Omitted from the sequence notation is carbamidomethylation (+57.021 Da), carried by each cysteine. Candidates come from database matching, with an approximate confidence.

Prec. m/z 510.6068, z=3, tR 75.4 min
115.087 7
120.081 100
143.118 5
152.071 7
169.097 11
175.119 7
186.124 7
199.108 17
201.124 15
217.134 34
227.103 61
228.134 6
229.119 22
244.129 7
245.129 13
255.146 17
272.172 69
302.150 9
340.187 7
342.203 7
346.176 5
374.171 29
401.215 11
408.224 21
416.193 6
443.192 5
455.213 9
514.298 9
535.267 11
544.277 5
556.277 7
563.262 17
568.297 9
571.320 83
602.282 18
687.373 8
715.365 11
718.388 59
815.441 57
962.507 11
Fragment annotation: [(120.081, "immonium F"), (175.119, "y1"), (199.108, "PE-CO internal"), (201.124, "a2"), (217.134, "FP-CO internal"), (227.103, "PE internal"), (229.119, "b2"), (245.129, "FP internal"), (255.146, "y2-NH3"), (272.172, "y2"), (302.150, "PFG internal"), (340.187, "LPE internal"), (342.203, "b3"), (374.171, "PEF internal"), (401.215, "y3"), (408.224, "y7^2+"), (455.213, "DLPE internal"), (514.298, "y4"), (544.277, "PFGLE internal"), (568.297, "b5"), (571.320, "y5"), (687.373, "a6"), (715.365, "b6"), (718.388, "y6"), (815.441, "y7"), (962.507, "y8")]
Leading candidate: IDLPEFPFGLEPR (near certain)
Calculated mass: 1528.7926 Da
Error: +3.9 ppm
From protein: Betaine--homocysteine S-methyltransferase 1-like (LOC116294619, A0A6P8HSE7)
Residues: 256-268
Peptide ends: one end was not made by the enzyme
Residues the ladder does not order: I1-D2, P4-E5

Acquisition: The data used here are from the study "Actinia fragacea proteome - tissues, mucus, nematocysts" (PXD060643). In terms of species, the sample is from Actinia fragacea. Recorded for this sample: extract: SDT buffer protein extract, trypsin digest. For digestion, trypsin was used. Instrument = Q Exactive HF; fragmentation = HCD.